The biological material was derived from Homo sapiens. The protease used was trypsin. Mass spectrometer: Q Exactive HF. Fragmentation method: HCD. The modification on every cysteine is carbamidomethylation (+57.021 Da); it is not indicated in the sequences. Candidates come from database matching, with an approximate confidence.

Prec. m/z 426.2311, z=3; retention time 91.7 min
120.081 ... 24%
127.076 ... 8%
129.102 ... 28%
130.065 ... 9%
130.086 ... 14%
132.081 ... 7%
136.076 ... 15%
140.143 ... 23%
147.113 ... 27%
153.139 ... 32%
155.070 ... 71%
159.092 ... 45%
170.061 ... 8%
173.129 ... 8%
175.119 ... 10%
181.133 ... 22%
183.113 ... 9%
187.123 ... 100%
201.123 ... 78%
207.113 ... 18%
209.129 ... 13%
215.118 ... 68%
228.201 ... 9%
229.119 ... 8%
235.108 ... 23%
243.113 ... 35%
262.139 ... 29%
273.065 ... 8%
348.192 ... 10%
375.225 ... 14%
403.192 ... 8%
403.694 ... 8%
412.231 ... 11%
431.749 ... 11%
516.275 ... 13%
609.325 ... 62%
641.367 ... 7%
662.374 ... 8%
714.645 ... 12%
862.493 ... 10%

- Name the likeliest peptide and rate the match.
  DLWSLLHHQK, confident

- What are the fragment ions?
  129.102 y1-H2O | 130.086 y1-NH3 | 147.113 y1 | 159.092 imm W | 201.123 a2 | 229.119 b2 | 412.231 y3 | 431.749 y7^2 | 516.275 y8-NH3^2 | 662.374 y5 | 862.493 y7

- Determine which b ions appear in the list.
  b2.

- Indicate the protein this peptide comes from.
  Midasin (MDN1, Q9NU22), residues 2990 to 2999.

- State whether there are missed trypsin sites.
  There are none.

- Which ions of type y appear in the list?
  y1, y3, y5 and y7.